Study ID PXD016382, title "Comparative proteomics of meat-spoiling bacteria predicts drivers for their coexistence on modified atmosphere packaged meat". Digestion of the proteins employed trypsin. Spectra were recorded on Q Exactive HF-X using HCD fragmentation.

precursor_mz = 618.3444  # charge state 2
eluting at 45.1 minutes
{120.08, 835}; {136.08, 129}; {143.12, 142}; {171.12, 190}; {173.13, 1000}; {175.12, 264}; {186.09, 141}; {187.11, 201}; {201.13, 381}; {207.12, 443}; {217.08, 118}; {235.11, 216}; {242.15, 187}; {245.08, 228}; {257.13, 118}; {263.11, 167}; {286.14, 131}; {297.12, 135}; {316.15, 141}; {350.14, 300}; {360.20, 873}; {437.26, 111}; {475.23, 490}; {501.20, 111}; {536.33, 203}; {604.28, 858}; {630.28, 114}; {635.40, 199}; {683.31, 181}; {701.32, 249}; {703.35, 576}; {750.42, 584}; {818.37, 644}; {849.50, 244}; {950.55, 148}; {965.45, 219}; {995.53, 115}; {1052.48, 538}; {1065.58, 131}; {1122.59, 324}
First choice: IGDTVDVVVYR
Reliability: 0.99
Modified residues: none
Elemental formula: C55H90N14O18
Calculated monoisotopic mass: 1234.6558 Da
Precursor mass error: +15.0 ppm
Bond coverage: 9 of 10
Species: Brochothrix thermosphacta
Neutral mass: 1234.674 Da
Order not shown by the fragments: V9-Y10
Marked peaks:
* 750.42 = y6
* 1122.59 = y10
* 175.12 = y1
* 849.50 = y7
* 536.33 = y4
* 635.40 = y5
* 171.12 = b2
* 950.55 = y8
* 143.12 = a2
* 1065.58 = y9
* 286.14 = b3
* 136.08 = immonium Y
* 437.26 = y3
Apparently also in the isolation window: SLDEGQAVSFDVEDGQR (3+, m/z 617.96): b2 201.13, b3 316.15, y3 360.20, y4 475.23, y5 604.28, b6 630.28, b7 701.32, y6 703.35, y7 818.37, y8 965.45, y9 1052.48